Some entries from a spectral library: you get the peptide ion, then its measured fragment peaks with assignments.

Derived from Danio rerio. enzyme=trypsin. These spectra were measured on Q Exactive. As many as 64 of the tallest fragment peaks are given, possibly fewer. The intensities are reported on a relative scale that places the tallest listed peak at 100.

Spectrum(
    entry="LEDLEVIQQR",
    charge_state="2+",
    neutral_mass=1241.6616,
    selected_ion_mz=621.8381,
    peak_list={86.097: (100, "imm. L/I"), 101.071: (6, "imm. Q"), 102.055: (18, "imm. E"), 110.071: 12, 120.081: 20, 129.102: 18, 130.086: 4, 136.075: 8, 143.117: 15, 147.112: 9, 155.081: 4, 157.134: 7, 171.112: 5, 173.128: 14, 175.119: (18, "y1"), 180.101: 7, 183.112: 7, 185.164: 6, 187.143: 6, 197.128: 5, 200.139: 17, 201.087: 15, 201.123: (29, "int DL-CO"), 213.086: 6, 215.138: (35, "a2"), 228.134: 5, 229.117: (10, "int DL"), 241.081: 9, 243.133: (24, "b2"), 245.076: (5, "int ED"), 252.134: 5, 255.660: 7, 259.091: 5, 274.119: 5, 283.175: 4, 303.177: (6, "y2"), 304.187: 9, 311.170: 6, 325.186: 7, 340.148: (5, "b3-H2O"), 352.712: 24, 358.160: (33, "b3"), 408.222: 12, 431.236: (15, "y3"), 479.298: 5, 507.292: 22, 544.319: (22, "y4"), 549.301: 6, 589.299: 5, 607.367: 12, 643.387: (27, "y5"), 684.352: 4, 704.418: 35, 714.376: 5, 772.429: (34, "y6"), 783.378: 14, 829.404: 4, 833.446: 12, 885.518: (14, "y7"), 886.510: 5, 896.455: 4, 1000.539: (35, "y8"), 1072.407: 4, 1129.635: 14}
)
Match probability: 99%

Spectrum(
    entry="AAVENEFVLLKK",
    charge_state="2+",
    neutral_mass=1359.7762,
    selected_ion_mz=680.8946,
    peak_list={101.071: 13, 102.055: (14, "imm. E"), 110.072: 17, 115.087: (45, "a2"), 120.080: (22, "imm. F"), 129.066: 12, 129.102: (100, "y1-H2O"), 130.086: (30, "y1-NH3"), 136.075: 41, 141.102: 9, 143.081: (57, "b2"), 143.118: (32, "int AV-CO"), 147.112: (42, "y1"), 171.112: (14, "int AV"), 175.119: 15, 180.101: 12, 183.149: 13, 185.164: (12, "int VL-CO"), 187.107: 10, 197.128: 40, 201.123: (43, "int VE-CO"), 211.143: 10, 212.102: 10, 213.159: (12, "int VL"), 216.097: (10, "int EN-CO"), 226.082: (11, "int EN-H2O"), 228.133: 9, 229.117: (31, "int VE"), 242.149: (42, "b3"), 242.186: (14, "int LK"), 244.091: (23, "int EN"), 244.164: 11, 245.076: 9, 257.196: (9, "y2-H2O"), 275.207: (42, "y2"), 288.202: 11, 298.139: 10, 325.186: 9, 360.228: (12, "int FVL"), 388.290: (27, "y3"), 391.161: (17, "int NEF"), 453.232: 25, 490.229: (17, "int NEFV"), 501.376: (42, "y4"), 502.191: 12, 520.200: (9, "int ENEF"), 551.317: (13, "y9-H2O++"), 551.814: (14, "y9-NH3++"), 600.442: (20, "y5"), 601.259: 14, 603.312: 11, 609.854: (11, "y10++"), 619.271: 12, 645.370: (10, "y11++"), 648.348: 9, 732.369: 14, 747.511: (38, "y6"), 848.424: 19, 876.551: (24, "y7"), 990.593: (58, "y8"), 1101.633: (19, "y9-H2O"), 1102.625: 19, 1119.637: (71, "y9"), 1218.704: (15, "y10")}
)
Match probability: 99%

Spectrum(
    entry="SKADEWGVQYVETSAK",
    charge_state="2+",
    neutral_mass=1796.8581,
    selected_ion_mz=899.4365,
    peak_list={129.102: (100, "y1-H2O"), 130.086: (15, "y1-NH3"), 136.075: (31, "imm. Y"), 147.113: (37, "y1"), 152.056: 20, 159.076: 31, 175.119: 34, 187.071: 34, 199.106: (12, "b2-NH3"), 216.097: 20, 216.134: (20, "b2"), 217.082: 11, 217.365: 27, 218.150: (15, "y2"), 227.174: 12, 232.140: 89, 245.075: 13, 285.119: 29, 288.154: (12, "y3-NH3"), 303.128: 14, 308.089: 50, 316.113: 14, 334.106: 11, 347.166: 50, 402.197: (12, "b4"), 406.228: (17, "y4"), 422.238: 16, 431.141: 14, 460.251: 58, 513.230: (10, "b5-H2O"), 535.270: (22, "y5"), 559.322: 15, 560.163: 11, 569.306: 26, 573.336: 29, 634.334: (10, "y6"), 644.370: 13, 672.395: 11, 691.898: 17, 701.394: 48, 747.792: 10, 797.404: (15, "y7"), 816.411: 49, 819.413: 12, 873.431: 11, 890.408: 10, 925.460: (26, "y8"), 944.528: 14, 963.455: 27, 970.490: 29, 1034.489: 22, 1081.547: (37, "y10"), 1085.516: 22, 1086.533: 10, 1149.500: 36, 1168.548: 13, 1232.553: 23, 1233.541: 13, 1267.611: 30, 1296.557: 11, 1382.783: 31, 1511.702: (15, "y13"), 1582.733: (22, "y14"), 1645.611: 10}
)
Match probability: 99%